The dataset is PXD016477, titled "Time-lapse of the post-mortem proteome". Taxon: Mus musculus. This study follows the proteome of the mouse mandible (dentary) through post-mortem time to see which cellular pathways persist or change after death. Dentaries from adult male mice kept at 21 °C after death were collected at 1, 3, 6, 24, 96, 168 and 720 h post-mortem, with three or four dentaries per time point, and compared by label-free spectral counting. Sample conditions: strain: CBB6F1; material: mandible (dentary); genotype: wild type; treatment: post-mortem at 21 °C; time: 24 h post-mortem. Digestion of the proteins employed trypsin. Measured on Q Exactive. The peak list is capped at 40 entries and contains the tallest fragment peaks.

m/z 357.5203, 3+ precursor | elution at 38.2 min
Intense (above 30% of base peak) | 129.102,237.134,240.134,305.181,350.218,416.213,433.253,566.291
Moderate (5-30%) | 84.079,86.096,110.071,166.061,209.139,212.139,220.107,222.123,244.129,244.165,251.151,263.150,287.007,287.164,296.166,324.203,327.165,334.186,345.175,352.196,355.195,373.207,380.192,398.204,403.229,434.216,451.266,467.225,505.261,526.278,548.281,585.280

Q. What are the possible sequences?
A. VHLTDAEKSA
Confidence: confident, 99%

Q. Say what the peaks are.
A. b2+ = 237.13, b5+ = 566.29, b3+ = 350.22, y4-H2O+ = 416.21, y3+ = 305.18, b4-H2O+ = 433.25, int HLTD = 467.23, y5-H2O++ = 244.13, int HL = 251.15, int EKS-H2O = 327.17, imm(L/I) = 86.10, b4+ = 451.27, y5+ = 505.26, int HLT-H2O = 334.19, imm(H) = 110.07, a2+ = 209.14, int HLT = 352.20, int EKS = 345.18, b5-H2O+ = 548.28

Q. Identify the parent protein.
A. Hemoglobin subunit beta-2 (Hbb-b2, P02089), residues 2 to 11; it is shared, with other genes numbering 1.

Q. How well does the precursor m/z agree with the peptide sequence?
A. m/z (calc) = 357.5207; error = -1.2 ppm.

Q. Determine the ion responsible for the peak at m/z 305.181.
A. What appears at m/z 305.181 is y3+, namely the last 3 residues (KSA), charge 1+.

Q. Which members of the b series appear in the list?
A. b2, b3, b4 and b5.